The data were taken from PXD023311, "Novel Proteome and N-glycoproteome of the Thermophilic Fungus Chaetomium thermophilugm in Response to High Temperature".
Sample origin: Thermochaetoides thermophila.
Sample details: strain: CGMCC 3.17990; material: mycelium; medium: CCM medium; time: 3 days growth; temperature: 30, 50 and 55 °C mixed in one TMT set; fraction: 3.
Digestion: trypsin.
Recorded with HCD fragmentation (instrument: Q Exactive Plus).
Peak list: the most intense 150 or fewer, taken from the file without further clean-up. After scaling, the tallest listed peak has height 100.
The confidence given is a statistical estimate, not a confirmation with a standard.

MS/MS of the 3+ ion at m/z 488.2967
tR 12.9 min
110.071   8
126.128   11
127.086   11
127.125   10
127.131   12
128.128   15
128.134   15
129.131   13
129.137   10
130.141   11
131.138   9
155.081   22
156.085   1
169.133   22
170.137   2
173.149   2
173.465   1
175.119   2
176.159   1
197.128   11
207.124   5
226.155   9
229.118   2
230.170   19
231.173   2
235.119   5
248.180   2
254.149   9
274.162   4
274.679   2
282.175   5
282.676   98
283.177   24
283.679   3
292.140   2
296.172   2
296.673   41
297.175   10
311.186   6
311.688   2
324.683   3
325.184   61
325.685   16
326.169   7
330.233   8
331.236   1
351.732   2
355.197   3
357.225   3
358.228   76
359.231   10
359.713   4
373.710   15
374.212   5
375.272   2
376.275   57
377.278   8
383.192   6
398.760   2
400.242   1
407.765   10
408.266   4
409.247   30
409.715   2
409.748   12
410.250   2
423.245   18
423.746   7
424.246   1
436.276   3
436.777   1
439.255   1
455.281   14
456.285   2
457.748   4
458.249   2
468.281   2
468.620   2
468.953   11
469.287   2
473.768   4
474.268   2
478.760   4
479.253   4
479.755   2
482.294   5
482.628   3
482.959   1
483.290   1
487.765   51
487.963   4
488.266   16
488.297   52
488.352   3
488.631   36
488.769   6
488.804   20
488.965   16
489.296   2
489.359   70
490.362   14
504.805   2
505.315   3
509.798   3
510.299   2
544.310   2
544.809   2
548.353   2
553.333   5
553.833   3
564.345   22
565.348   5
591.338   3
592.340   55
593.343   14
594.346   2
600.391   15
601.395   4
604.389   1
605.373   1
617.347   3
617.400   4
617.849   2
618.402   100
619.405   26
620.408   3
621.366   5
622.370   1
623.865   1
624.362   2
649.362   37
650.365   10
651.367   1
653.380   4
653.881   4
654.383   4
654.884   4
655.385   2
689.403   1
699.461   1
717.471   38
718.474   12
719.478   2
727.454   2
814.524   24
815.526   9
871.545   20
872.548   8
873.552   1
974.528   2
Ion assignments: {"376.28": "y(1) +K(+229.16)", "618.40": "y(3) +EL", "717.47": "y(4) +V", "814.52": "y(5) +P", "407.77": "y(5)++", "871.55": "y(6) +G", "436.28": "y(6)++", "504.81": "y(7)++ +H", "553.33": "y(8)++ +P", "358.23": "b(1) +(+229.16)-Q", "455.28": "b(2) +P", "592.34": "b(3) +H", "296.67": "b(3)++", "649.36": "b(4) +G", "325.18": "b(4)++", "373.71": "b(5)++ +P", "423.25": "b(6)++ +V", "974.53": "b(7) +E", "544.31": "b(8)++ +L", "600.39": "y(3)-H2O", "699.46": "y(4)-H2O", "398.76": "y(5)-H2O++", "478.76": "b(7)-H2O++", "479.25": "b(7)-NH3++", "330.23": "a(1)", "564.35": "a(3)", "621.37": "a(4)", "482.29": "prec-H2O+++", "488.30": "prec+++", "127.09": "internal GP-CO", "155.08": "internal GP", "169.13": "internal PV-CO", "197.13": "internal PV", "207.12": "internal PH-CO", "229.12": "internal VE", "235.12": "internal PH", "254.15": "internal GPV", "292.14": "internal PHG", "326.17": "internal PVE", "383.19": "internal GPVE", "439.26": "internal PVEL", "110.07": "immonium H", "230.17": "cleaved tag", "126.13": "reporter ion", "127.13": "reporter ion", "127.13": "reporter ion", "128.13": "reporter ion", "128.13": "reporter ion", "129.13": "reporter ion", "129.14": "reporter ion", "130.14": "reporter ion", "131.14": "reporter ion", "156.09": "internal GP 13C", "170.14": "internal PV-CO 13C", "231.17": "cleaved tag 13C", "297.18": "b(3)++ 13C", "325.69": "b(4)++ 13C", "331.24": "a(1) 13C", "359.23": "b(1) 13C", "374.21": "b(5)++ 13C", "377.28": "y(1) 13C", "408.27": "y(5)++ 13C", "423.75": "b(6)++ 13C", "424.25": "b(6)++ 13C2", "436.78": "y(6)++ 13C", "456.29": "b(2) 13C", "479.76": "b(7)-NH3++ 13C", "482.63": "prec-H2O+++ 13C", "482.96": "prec-H2O+++ 13C2", "483.29": "prec-H2O+++ 13C3", "488.63": "prec+++ 13C", "488.97": "prec+++ 13C2", "489.30": "prec+++ 13C3", "544.81": "b(8)++ 13C", "553.83": "y(8)++ 13C", "565.35": "a(3) 13C", "593.34": "b(3) 13C", "594.35": "b(3) 13C2", "601.40": "y(3)-H2O 13C", "619.41": "y(3) 13C", "620.41": "y(3) 13C2", "622.37": "a(4) 13C", "650.37": "b(4) 13C", "651.37": "b(4) 13C2", "718.47": "y(4) 13C", "719.48": "y(4) 13C2", "815.53": "y(5) 13C", "872.55": "y(6) 13C", "873.55": "y(6) 13C2"}
Sequence: (+229.16)-QPHGPVELK(+229.16) [firm, 99%]
Modified residues: a TMT 6/10/11-plex tag on the N-terminus and a TMT 6/10/11-plex tag on K9
Chemical formula: C61[13C]8H113N15[15N]2O17
Backbone bonds with an ion: 8 of 8
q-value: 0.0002
Protein: Succinate dehydrogenase [ubiquinone] flavoprotein subunit, mitochondrial (CTHT_0057970, G0SCP6)
Residues: 617-625
Species: Chaetomium thermophilum
Neutral mass: 1461.868 Da
Order not fixed by the main ion series: none